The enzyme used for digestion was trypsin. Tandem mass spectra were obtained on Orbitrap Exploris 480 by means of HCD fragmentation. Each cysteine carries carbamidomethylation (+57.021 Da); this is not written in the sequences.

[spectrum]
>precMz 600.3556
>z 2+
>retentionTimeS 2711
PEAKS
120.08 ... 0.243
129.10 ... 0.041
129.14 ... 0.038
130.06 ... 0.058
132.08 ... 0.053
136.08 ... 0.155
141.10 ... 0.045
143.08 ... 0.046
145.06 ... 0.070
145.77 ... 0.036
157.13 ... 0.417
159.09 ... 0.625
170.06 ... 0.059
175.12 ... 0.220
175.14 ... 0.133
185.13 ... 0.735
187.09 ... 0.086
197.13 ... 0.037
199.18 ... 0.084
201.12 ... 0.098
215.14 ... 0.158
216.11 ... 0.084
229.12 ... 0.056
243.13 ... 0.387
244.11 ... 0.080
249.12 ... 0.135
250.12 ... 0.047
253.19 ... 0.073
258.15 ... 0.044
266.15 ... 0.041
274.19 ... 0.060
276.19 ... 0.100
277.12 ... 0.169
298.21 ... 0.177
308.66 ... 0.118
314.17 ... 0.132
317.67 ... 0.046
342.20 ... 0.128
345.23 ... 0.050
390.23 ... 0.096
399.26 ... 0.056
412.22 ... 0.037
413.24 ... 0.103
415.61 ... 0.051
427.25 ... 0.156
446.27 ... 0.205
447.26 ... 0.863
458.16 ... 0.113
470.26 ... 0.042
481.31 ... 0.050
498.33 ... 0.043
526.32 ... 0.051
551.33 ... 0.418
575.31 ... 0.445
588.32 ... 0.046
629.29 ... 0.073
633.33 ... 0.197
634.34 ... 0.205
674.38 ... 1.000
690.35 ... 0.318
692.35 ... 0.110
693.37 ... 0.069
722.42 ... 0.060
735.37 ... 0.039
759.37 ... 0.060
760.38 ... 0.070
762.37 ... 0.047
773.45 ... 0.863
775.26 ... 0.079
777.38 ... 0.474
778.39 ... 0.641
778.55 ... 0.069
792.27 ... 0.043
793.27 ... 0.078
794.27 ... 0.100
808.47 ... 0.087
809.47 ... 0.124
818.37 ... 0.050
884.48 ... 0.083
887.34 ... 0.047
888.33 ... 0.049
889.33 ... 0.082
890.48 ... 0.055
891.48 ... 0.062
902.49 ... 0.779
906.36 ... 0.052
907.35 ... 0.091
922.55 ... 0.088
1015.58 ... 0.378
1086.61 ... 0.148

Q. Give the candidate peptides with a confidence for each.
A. LALEVVETAVR (prob. 99%)

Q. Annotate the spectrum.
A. 157.13 a2 | 175.12 y1 | 185.13 b2 | 274.19 y2 | 298.21 b3 | 314.17 internal ALE | 342.20 internal LEV | 345.23 y3 | 399.26 a4 | 413.24 internal ALEV | 427.25 b4 | 446.27 y4 | 498.33 a5 | 526.32 b5 | 575.31 y5 | 674.38 y6 | 773.45 y7 | 884.48 y8-H2O | 902.49 y8 | 1015.58 y9 | 1086.61 y10